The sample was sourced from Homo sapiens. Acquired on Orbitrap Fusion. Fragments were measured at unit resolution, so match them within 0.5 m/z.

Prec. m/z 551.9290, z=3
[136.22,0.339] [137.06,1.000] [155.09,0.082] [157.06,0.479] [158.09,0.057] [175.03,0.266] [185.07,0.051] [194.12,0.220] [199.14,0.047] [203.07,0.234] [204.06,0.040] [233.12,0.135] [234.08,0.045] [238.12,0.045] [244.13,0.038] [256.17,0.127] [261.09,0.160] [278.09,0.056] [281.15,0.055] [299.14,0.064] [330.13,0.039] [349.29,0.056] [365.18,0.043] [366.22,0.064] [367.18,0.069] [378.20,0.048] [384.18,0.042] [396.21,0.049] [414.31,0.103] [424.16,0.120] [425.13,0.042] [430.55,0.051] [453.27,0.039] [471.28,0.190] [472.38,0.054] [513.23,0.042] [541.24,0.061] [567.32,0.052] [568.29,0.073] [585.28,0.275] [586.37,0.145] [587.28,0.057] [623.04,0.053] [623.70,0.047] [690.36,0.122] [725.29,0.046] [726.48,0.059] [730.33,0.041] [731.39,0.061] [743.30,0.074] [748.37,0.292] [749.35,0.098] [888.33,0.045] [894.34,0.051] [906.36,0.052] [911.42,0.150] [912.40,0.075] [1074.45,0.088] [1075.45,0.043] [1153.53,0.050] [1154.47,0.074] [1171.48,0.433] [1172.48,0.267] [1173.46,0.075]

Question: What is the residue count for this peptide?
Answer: Length: 14 residues.

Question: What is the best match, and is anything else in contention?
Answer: SDSGK[+8.0142]PYYYNSQTK[+8.0142] - almost certain, 99%

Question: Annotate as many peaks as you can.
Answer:
155.09  y_1
256.17  y_2
384.18  y_3
471.28  y_4
585.28  y_5
748.37  y_6
911.42  y_7
1074.45  y_8
1171.48  y_9
726.48  y_12 2+
203.07  b_2
743.30  b_7
906.36  b_8
137.06  y_1-H2O
238.12  y_2-H2O
366.22  y_3-H2O
367.18  y_3-NH3
453.27  y_4-H2O
567.32  y_5-H2O
568.29  y_5-NH3
730.33  y_6-H2O
731.39  y_6-NH3
1153.53  y_9-H2O
1154.47  y_9-NH3
185.07  b_2-H2O
233.12  b_5-H2O 2+
725.29  b_7-H2O
175.03  a_2
136.22  immonium Y
472.38  y_4 isotope
749.35  y_6 isotope
912.40  y_7 isotope
1075.45  y_8 isotope
1172.48  y_9 isotope

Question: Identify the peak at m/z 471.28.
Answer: The identity of the m/z 471.28 peak is y_4: the last 4 residues (SQTK), charge 1+.

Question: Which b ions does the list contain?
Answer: b2, b7 and b8.

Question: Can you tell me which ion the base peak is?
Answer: m/z 137.06 = y_1-H2O; the last residue (K), charge 1+ after loss of water.